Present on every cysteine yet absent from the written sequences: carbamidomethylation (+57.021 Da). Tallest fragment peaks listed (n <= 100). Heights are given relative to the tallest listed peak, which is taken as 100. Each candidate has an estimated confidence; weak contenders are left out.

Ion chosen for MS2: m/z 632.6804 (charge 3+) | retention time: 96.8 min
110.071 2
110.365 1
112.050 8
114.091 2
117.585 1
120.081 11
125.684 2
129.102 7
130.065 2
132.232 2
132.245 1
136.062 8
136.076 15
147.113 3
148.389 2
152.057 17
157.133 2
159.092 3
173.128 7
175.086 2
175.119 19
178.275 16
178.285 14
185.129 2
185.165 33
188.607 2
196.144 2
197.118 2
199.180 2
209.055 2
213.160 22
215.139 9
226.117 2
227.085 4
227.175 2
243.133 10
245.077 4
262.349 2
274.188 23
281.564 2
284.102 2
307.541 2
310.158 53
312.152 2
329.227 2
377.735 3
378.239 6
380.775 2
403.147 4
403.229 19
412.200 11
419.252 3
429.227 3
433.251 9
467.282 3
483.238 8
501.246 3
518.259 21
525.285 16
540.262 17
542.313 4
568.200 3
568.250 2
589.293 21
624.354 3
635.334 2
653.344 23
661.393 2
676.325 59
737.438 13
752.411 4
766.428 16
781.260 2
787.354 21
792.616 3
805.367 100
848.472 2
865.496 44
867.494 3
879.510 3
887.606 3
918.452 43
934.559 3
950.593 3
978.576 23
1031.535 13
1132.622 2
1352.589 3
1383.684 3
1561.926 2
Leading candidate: IVLGK(bio)QLIESADEVR
Confidence: 0.90
Lower-ranked matches: none
Modifications: biotinylation on K5
Calculated mass: 1895.0186 Da
Error: +0.4 ppm
Bonds covered: 11 of 14
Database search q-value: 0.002
Protein match: Transcription initiation factor TFIID subunit 1 (Taf1, Q80UV9)
Position in protein: 1344-1358
Protein's organism: Mus musculus
Precursor neutral mass: 1895.019 Da
Residues whose order the peaks leave open: I1-V2, L3-K5
Fragment ions:
* 175.119 = y1
* 185.165 = a2
* 199.180 = internal-LI-CO
* 213.160 = b2
* 215.139 = internal-IE-CO
* 227.175 = internal-LI
* 243.133 = internal-IE
* 245.077 = internal-DE
* 274.188 = y2
* 403.147 = internal-ESAD
* 403.229 = y3
* 412.200 = internal-GK(bio)
* 433.251 = b6^2
* 483.238 = internal-K(bio)Q
* 518.259 = y4
* 525.285 = internal-LGK(bio)
* 540.262 = internal-GK(bio)Q
* 589.293 = y5
* 624.354 = internal-VLGK(bio)
* 653.344 = internal-LGK(bio)Q
* 676.325 = y6
* 737.438 = b5
* 787.354 = y7-H2O
* 805.367 = y7
* 848.472 = b6-NH3
* 865.496 = b6
* 918.452 = y8
* 978.576 = b7
* 1031.535 = y9

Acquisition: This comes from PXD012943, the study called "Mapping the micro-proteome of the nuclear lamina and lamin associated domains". The sample was obtained from Mus musculus. Peptides were produced with trypsin as the protease. Mass spectrometer LTQ Orbitrap, fragmentation HCD.